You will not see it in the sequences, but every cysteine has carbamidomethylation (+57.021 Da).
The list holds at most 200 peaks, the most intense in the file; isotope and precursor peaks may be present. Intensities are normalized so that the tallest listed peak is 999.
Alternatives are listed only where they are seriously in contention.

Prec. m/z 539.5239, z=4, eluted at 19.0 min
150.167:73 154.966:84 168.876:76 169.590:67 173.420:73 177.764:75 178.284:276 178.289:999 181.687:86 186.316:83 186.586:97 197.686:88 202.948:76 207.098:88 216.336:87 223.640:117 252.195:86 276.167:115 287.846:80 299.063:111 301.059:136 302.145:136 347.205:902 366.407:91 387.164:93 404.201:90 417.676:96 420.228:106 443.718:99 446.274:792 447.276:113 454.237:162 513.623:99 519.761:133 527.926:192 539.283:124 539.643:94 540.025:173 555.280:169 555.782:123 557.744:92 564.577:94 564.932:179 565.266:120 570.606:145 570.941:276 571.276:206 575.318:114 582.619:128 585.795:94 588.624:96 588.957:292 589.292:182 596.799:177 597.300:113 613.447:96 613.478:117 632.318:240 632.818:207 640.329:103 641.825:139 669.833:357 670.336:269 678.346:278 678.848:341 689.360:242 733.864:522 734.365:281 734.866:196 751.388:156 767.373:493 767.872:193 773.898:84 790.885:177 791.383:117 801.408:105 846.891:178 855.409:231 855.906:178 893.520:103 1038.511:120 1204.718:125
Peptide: VVEAHHHEVATAGQNEVATR, very likely, 90%
Error: +4.6 ppm
Intensity explained: 47%
Cleavages seen: 9 of 19
Organism: Escherichia coli
Residues the ladder does not order: V1-V9, A12-G13, T19-R20
Peak assignments: 223.640 y4++ | 276.167 y2+ | 347.205 y3+ | 404.201 b11+++ | 446.274 y4+ | 447.276 y4+ 13C | 519.761 b9++ | 555.280 b10++ | 555.782 b10++ 13C | 570.606 b16+++ | 570.941 b16+++ 13C | 571.276 b16+++ 13C2 | 575.318 y5+ | 596.799 b11-H2O++ | 597.300 b11-H2O++ 13C | 632.318 b12-H2O++ | 632.818 b12-H2O++ 13C | 669.833 b13++ | 670.336 b13++ 13C | 689.360 y6+ | 733.864 b14++ | 734.365 b14++ 13C | 734.866 b14++ 13C2 | 790.885 b15++ | 791.383 b15++ 13C | 846.891 b16-NH3++ | 855.409 b16++ | 855.906 b16++ 13C | 1038.511 b9+

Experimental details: Taxonomy: Escherichia coli. Recorded for this sample: fraction: peptide SEC fraction 9. The protease used was trypsin. Mass spectrometer: Orbitrap Fusion Lumos. Fragmentation method: HCD.